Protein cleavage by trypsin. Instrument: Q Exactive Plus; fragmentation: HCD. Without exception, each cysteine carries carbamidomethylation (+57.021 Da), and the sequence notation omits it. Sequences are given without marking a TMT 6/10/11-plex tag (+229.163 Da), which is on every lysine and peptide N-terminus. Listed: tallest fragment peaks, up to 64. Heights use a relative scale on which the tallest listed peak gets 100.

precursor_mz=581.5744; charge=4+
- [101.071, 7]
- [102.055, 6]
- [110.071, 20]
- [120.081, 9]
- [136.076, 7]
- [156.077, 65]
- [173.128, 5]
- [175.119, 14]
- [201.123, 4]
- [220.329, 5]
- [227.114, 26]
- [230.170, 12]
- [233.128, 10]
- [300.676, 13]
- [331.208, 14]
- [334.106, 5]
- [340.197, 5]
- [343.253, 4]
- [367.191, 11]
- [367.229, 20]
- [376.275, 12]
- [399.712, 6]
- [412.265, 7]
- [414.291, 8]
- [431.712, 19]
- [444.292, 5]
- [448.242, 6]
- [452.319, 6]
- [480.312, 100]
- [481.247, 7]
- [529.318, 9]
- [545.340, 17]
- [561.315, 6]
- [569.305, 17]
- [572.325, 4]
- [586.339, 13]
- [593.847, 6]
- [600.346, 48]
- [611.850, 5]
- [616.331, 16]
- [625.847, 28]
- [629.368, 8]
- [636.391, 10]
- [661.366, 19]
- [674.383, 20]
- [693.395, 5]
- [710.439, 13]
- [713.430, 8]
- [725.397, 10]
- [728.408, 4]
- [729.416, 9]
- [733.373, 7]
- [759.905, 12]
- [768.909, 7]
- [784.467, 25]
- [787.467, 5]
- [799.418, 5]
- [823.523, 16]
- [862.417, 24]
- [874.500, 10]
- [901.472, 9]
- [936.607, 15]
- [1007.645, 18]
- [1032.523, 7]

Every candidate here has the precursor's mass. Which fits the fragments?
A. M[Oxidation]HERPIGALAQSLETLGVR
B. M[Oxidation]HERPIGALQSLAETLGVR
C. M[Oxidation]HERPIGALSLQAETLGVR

A, M[Oxidation]HERPIGALAQSLETLGVR. Matches among the b and y ions: 14 for A, 10 for B and 10 for C.

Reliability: almost certain
Explained peaks:
625.847: b9++
674.383: y6+
110.071: H immonium
661.366: b10++
569.305: b8++
545.340: y5+
331.208: y3+
175.119: y1+
759.905: b12-H2O++
230.170: cleaved tag
725.397: b11++
874.500: y8+
629.368: y12++
101.071: Q immonium
768.909: b12++
593.847: y11++
102.055: E immonium
444.292: y4+
787.467: y7+
Probable co-eluting peptide: DAIGM[Oxidation]EVALPLTNR [z=3] - b3+ 529.318, b4+ 586.339, y5+ 600.346, y6+ 713.430, b5+ 733.373, y7+ 784.467, b6+ 862.417, b8+ 1032.523